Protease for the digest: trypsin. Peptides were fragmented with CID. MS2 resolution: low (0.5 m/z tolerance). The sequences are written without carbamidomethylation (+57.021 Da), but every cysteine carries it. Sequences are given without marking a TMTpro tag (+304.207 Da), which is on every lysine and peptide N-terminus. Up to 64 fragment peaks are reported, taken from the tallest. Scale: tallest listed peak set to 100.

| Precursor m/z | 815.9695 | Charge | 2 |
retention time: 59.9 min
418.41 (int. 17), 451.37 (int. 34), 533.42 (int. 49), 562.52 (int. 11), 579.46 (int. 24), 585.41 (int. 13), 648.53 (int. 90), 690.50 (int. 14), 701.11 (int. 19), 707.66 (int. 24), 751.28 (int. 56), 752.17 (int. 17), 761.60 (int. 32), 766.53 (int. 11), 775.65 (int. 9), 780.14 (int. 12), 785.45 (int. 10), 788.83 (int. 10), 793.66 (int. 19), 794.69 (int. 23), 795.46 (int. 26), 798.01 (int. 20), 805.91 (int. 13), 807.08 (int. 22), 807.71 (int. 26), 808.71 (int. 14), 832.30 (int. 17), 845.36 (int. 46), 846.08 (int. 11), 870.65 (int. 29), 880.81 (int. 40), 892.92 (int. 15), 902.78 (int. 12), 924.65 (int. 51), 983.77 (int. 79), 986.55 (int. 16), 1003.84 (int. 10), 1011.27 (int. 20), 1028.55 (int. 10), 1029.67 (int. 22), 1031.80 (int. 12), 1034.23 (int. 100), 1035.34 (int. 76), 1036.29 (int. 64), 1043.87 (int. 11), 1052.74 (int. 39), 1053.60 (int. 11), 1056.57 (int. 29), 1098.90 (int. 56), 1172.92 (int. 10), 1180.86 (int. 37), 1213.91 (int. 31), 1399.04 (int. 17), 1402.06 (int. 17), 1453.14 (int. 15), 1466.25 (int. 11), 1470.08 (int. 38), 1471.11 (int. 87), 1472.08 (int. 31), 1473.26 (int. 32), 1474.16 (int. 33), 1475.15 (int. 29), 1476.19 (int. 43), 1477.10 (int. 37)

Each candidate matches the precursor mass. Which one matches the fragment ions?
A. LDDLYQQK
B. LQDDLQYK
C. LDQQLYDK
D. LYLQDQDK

Answer: A, LDDLYQQK. Matches among the b and y ions: 14 for A, 4 for B, 7 for C and 4 for D.

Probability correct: 99%
Peak labels:
418.41  b1
451.37  y1
533.42  b2
562.52  y2-17
579.46  y2
648.53  b3
690.50  y3-17
707.66  y3
761.60  b4
807.08  precursor-18^2+
870.65  y4
924.65  b5
983.77  y5
1052.74  b6
1053.60  b6 isotope
1098.90  y6
1180.86  b7
1213.91  y7